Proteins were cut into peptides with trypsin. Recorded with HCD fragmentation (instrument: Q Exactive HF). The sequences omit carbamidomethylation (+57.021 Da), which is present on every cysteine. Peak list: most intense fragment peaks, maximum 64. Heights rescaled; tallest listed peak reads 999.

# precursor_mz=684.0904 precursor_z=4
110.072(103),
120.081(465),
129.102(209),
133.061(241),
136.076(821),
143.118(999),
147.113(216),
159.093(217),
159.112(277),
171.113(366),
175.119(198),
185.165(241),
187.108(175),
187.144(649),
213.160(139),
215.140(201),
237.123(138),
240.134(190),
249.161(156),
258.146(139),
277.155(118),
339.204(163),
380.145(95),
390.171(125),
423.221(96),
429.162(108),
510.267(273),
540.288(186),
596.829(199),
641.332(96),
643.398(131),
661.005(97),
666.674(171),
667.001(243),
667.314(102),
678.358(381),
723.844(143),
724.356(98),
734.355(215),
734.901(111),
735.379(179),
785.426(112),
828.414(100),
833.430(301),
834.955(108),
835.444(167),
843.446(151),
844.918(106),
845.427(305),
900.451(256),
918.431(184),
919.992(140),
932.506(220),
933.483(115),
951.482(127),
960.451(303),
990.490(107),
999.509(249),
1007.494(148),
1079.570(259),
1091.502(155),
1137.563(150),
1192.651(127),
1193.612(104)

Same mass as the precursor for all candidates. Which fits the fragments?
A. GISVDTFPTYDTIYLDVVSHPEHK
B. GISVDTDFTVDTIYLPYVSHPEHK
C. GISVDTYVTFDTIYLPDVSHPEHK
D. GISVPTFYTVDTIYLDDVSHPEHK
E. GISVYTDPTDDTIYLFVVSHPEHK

Chosen: E (GISVYTDPTDDTIYLFVVSHPEHK). For the b and y ions, the match counts are 8 for A, 6 for B, 8 for C, 6 for D and 17 for E.

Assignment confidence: 0.99
Ion assignments: 147.113 = y1; 510.267 = y4; 734.355 = y6; 833.430 = y7; 932.506 = y8; 1079.570 = y9; 540.288 = y9(2+); 1192.651 = y10; 596.829 = y10(2+); 678.358 = y11(2+); 734.901 = y12(2+); 785.426 = y13(2+); 900.451 = y15(2+); 999.509 = y17(2+); 666.674 = y17(3+); 171.113 = b2; 258.146 = b3; 129.102 = y1-H2O; 990.490 = y17-H2O(2+); 240.134 = b3-H2O; 339.204 = b4-H2O; 143.118 = a2; 159.112 = int SV-CO; 187.108 = int SV; 187.144 = int TI-CO; 215.140 = int TI; 249.161 = int IY-CO; 277.155 = int IY; 380.145 = int YTD; 429.162 = int DPTD; 110.072 = Imm-H; 120.081 = Imm-F; 136.076 = Imm-Y